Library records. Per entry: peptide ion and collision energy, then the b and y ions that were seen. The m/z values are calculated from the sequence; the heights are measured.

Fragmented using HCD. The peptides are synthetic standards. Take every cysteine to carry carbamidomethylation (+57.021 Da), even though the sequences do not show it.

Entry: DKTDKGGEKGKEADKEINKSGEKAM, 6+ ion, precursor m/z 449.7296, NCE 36
150.058   1.00 (y_1)
244.129   0.60 (b_2)
432.716   0.35 (y_8^2)
221.095   0.31 (y_2)
489.258   0.31 (y_9^2)
349.190   0.26 (y_3)
460.204   0.25 (b_4)
487.239   0.25 (b_14^3)
345.177   0.24 (b_3)
535.254   0.24 (y_5)
622.286   0.24 (y_6)
311.647   0.16 (y_6^2)
412.220   0.16 (y_11^3)
375.694   0.15 (y_7^2)
553.779   0.15 (y_10^2)
268.131   0.13 (y_5^2)
448.897   0.13 (b_13^3)
173.092   0.12 (b_3^2)
474.242   0.12 (y_13^3)
480.243   0.10 (b_9^2)
529.937   0.10 (b_15^3)
382.203   0.09 (b_11^3)
425.218   0.09 (b_12^3)
478.233   0.09 (y_4)
672.841   0.09 (b_13^2)
572.951   0.06 (b_16^3)
588.299   0.06 (b_5)
750.381   0.06 (y_7)
864.424   0.06 (y_8)
294.653   0.04 (b_5^2)
323.164   0.04 (b_6^2)
517.256   0.04 (y_14^3)
578.961   0.04 (y_16^3)
730.355   0.04 (b_14^2)
508.754   0.03 (b_10^2)
572.801   0.03 (b_11^2)
610.646   0.03 (b_17^3)
617.827   0.03 (y_11^2)
675.340   0.03 (y_12^2)
775.380   0.03 (y_14^2)
326.508   0.01 (y_9^3)
559.954   0.01 (y_15^3)
637.323   0.01 (b_12^2)
702.688   0.01 (y_20^3)
710.859   0.01 (y_13^2)
794.402   0.01 (b_15^2)
858.924   0.01 (b_16^2)

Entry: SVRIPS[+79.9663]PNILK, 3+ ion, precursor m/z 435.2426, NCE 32
343.209   1.00 (b_3)
456.293   0.94 (b_4)
147.113   0.80 (y_1)
260.197   0.57 (y_2)
487.324   0.36 (y_4)
187.108   0.32 (b_2)
584.377   0.30 (y_5)
373.281   0.20 (y_3)
292.692   0.13 (y_5^2)
559.310   0.13 (y_9^2)
172.108   0.12 (b_3^2)
424.717   0.05 (y_7^2)
608.844   0.04 (y_10^2)
931.440   0.04 (b_8)

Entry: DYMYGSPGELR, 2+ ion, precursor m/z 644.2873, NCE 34
715.373   1.00 (y_7)
279.098   0.94 (b_2)
878.437   0.82 (y_8)
175.119   0.68 (y_1)
571.320   0.45 (y_5)
288.203   0.27 (y_2)
658.352   0.20 (y_6)
1009.477   0.20 (y_9)
410.138   0.13 (b_3)

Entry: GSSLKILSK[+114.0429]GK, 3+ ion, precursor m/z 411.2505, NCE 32
533.304   1.00 (y_4)
646.388   0.67 (y_5)
759.472   0.55 (y_6)
446.272   0.34 (y_3)
586.356   0.34 (b_6)
204.134   0.30 (y_2)
444.287   0.28 (y_7^2)
145.061   0.24 (b_2)
887.567   0.15 (y_7)
544.345   0.14 (y_9^2)
147.113   0.13 (y_1)
473.272   0.10 (b_5)
345.177   0.08 (b_4)
500.829   0.07 (y_8^2)
380.240   0.05 (y_6^2)
587.861   0.04 (y_10^2)
699.440   0.04 (b_7)
232.093   0.02 (b_3)
267.156   0.02 (y_4^2)

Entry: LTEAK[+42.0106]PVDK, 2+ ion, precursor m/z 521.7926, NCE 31
458.261   1.00 (y_4)
828.446   0.79 (y_7)
699.404   0.54 (y_6)
929.494   0.36 (y_8)
215.139   0.30 (b_2)
628.366   0.24 (y_5)
262.140   0.12 (y_2)
465.251   0.10 (y_8^2)
147.113   0.04 (y_1)
350.205   0.03 (y_6^2)
314.687   0.02 (y_5^2)
344.182   0.02 (b_3)
361.208   0.02 (y_3)
415.219   0.02 (b_4)
414.727   0.01 (y_7^2)
585.324   0.01 (b_5)

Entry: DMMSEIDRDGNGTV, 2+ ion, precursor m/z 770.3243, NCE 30
247.075   1.00 (b_2)
1162.533   0.55 (y_11)
833.375   0.37 (y_8)
946.459   0.37 (y_9)
378.115   0.29 (b_3)
1075.501   0.28 (y_10)
718.348   0.25 (y_7)
219.134   0.24 (y_2)
118.086   0.17 (y_1)
978.402   0.14 (b_8)
1264.493   0.11 (b_11)
1293.574   0.11 (y_12)
1093.429   0.09 (b_9)
1321.515   0.08 (b_12)
465.147   0.07 (b_4)
594.190   0.07 (b_5)

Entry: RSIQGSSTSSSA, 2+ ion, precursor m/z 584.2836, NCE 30
177.087   1.00 (y_2)
904.448   0.82 (b_9)
991.480   0.78 (b_10)
817.416   0.67 (b_8)
485.283   0.48 (b_4)
629.337   0.43 (b_6)
716.369   0.38 (b_7)
264.119   0.25 (y_3)
357.224   0.19 (b_3)
542.305   0.15 (b_5)
409.212   0.13 (b_8^2)
351.151   0.11 (y_4)
315.172   0.08 (b_6^2)
452.728   0.07 (b_9^2)
683.284   0.07 (y_8)
452.199   0.06 (y_5)
1078.512   0.05 (b_11)
539.231   0.03 (y_6)
358.688   0.02 (b_7^2)

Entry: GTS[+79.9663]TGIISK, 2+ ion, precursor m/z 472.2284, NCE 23
785.380   1.00 (y_7)
618.382   0.74 (y_6)
234.145   0.66 (y_2)
517.334   0.59 (y_5)
159.076   0.57 (b_2)
347.229   0.45 (y_3)
147.113   0.27 (y_1)
443.718   0.26 (y_8^2)
326.075   0.15 (b_3)
460.313   0.07 (y_4)
710.312   0.06 (b_7)
597.228   0.05 (b_6)
393.194   0.03 (y_7^2)
484.144   0.03 (b_5)

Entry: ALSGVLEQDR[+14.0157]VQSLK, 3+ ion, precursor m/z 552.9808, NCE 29
736.907   1.00 (y_13^2)
615.346   0.18 (y_10^2)
693.391   0.17 (y_12^2)
185.128   0.13 (b_2)
664.880   0.05 (y_11^2)
558.804   0.04 (y_9^2)
147.113   0.03 (y_1)
260.197   0.02 (y_2)
272.160   0.02 (b_3)
347.229   0.02 (y_3)
744.473   0.02 (y_6)
793.449   0.02 (y_14^2)
1116.601   0.02 (y_9)
494.283   0.01 (y_8^2)
987.558   0.01 (y_8)

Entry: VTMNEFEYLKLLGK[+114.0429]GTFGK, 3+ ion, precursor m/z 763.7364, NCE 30
1045.043   1.00 (y_17^2)
979.523   0.87 (y_16^2)
1095.567   0.65 (y_18^2)
808.431   0.53 (y_7)
857.980   0.52 (y_14^2)
922.501   0.51 (y_15^2)
201.123   0.48 (b_2)
921.515   0.32 (y_8)
1034.599   0.25 (y_9)
784.446   0.23 (y_13^2)
509.272   0.22 (y_5)
719.924   0.17 (y_12^2)
1162.694   0.13 (y_10)
204.134   0.11 (y_2)
351.203   0.11 (y_3)
638.393   0.11 (y_11^2)
751.410   0.11 (y_6)
581.851   0.09 (y_10^2)
147.113   0.07 (y_1)
452.250   0.07 (y_4)
1275.778   0.07 (y_11)
1438.842   0.06 (y_12)
1567.884   0.04 (y_13)
461.261   0.03 (y_8^2)

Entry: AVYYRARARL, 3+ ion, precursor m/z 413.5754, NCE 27
534.807   1.00 (y_8^2)
171.113   0.20 (b_2)
584.341   0.16 (y_9^2)
453.275   0.12 (y_7^2)